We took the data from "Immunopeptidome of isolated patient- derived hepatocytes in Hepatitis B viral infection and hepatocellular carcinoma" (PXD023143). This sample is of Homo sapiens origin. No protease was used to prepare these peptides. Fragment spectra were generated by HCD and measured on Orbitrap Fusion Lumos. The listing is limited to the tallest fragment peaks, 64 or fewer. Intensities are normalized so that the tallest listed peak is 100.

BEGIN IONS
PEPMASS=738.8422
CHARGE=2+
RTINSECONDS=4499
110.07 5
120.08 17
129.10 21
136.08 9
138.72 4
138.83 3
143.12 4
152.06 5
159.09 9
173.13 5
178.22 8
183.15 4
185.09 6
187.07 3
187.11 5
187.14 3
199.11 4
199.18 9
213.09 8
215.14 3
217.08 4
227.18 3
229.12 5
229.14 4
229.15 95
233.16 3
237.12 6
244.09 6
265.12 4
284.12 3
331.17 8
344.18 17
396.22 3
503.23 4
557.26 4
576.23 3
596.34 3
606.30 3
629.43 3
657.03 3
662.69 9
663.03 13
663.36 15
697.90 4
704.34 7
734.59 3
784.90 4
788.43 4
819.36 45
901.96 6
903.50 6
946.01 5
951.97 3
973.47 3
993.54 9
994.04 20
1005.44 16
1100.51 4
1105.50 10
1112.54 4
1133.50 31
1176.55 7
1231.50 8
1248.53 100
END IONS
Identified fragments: 120.08 [Imm-F] | 159.09 [Imm-W] | 185.09 [internal-DP-28] | 213.09 [internal-DP] | 229.15 [y2] | 244.09 [internal-QD] | 331.17 [b3] | 344.18 [y3] | 503.23 [b8(2+)] | 557.26 [b5] | 704.34 [b6] | 819.36 [b7] | 1005.44 [b8] | 1105.50 [a9] | 1133.50 [b9] | 1231.50 [b10-17] | 1248.53 [b10]
Peptide call: SSRPEFDWQDPL
P(correct): 0.99
Modifications: none; Matched intensity: 60%; Bond coverage: 7 of 11; Protein match: Glutaryl-CoA dehydrogenase, mitochondrial (GCDH, Q92947); Protein positions: 43-54; Order taken from the database: S1-R3, P4-E5, P11-L12